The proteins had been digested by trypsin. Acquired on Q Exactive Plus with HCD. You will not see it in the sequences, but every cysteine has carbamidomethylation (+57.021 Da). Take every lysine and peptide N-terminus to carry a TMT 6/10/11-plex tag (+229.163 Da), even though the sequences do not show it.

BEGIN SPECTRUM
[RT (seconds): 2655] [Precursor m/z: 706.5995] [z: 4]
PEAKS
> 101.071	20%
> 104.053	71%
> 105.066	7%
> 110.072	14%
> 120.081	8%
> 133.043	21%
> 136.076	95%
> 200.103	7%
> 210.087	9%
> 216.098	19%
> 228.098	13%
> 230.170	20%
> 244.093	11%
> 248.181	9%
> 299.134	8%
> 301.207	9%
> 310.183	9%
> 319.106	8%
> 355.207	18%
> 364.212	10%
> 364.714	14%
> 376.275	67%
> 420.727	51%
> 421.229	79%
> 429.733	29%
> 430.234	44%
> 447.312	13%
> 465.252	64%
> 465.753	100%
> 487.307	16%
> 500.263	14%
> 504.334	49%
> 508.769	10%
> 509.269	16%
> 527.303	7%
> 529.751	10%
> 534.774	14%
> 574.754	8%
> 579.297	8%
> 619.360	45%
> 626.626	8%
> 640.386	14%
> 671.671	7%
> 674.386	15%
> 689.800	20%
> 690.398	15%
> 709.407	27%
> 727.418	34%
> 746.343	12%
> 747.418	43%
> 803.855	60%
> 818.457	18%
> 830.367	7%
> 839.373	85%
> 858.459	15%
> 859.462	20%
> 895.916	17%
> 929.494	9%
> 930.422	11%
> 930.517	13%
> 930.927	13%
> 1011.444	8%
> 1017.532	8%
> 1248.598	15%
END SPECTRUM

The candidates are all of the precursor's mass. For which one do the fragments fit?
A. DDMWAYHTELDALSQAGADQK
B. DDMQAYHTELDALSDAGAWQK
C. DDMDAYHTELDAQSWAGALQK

DDMWAYHTELDALSQAGADQK (A).

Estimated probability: 99%
Peak annotations: Imm-Q = 101.071, Imm-M = 104.053, Imm-H = 110.072, Imm-Y = 136.076, internal-QA = 200.103, internal-SQ = 216.098, whole tag = 230.170, internal-DQ = 244.093, y_3(2+) = 310.183, y_1 = 376.275, y_7-17(2+) = 465.252, y_2-17 = 487.307, y_2 = 504.334, b_7(2+) = 574.754, y_3 = 619.360, b_9(2+) = 689.800, y_4 = 690.398, b_10(2+) = 746.343, y_5 = 747.418, b_11(2+) = 803.855, y_6 = 818.457, b_5-18 = 830.367, b_12(2+) = 839.373, b_13(2+) = 895.916, y_7-17 = 929.494, b_14-18(2+) = 930.422, b_14-18(2+)+i = 930.927, b_6 = 1011.444